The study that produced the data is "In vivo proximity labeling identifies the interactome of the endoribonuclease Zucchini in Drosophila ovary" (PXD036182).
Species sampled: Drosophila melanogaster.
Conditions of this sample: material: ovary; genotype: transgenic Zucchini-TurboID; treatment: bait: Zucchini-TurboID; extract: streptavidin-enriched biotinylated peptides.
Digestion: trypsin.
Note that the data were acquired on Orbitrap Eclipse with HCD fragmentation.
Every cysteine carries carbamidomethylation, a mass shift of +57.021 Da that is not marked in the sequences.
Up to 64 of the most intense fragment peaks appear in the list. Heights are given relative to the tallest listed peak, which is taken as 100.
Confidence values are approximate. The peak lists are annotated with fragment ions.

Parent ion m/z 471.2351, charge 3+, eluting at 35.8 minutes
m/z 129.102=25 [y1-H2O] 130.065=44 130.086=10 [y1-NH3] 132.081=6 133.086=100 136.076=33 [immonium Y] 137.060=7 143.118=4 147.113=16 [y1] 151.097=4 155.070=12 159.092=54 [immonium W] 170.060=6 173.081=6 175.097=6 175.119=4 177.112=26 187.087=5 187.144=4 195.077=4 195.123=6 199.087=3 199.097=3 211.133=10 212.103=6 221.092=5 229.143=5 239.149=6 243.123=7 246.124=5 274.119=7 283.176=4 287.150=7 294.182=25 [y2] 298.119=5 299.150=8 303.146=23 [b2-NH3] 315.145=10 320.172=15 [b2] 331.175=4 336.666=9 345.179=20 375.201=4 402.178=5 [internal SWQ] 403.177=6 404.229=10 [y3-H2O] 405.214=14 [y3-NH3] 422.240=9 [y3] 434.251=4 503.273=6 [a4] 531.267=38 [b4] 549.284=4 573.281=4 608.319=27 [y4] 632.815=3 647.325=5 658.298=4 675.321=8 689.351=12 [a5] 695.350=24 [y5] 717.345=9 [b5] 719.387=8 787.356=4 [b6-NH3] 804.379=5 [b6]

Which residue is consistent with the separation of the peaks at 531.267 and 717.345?
The spacing comes out at 186.078. That corresponds to tryptophan (W), residue mass 186.079.

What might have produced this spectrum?
YRPNWSWQFK (99%)

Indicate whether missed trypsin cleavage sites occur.
Zero missed sites.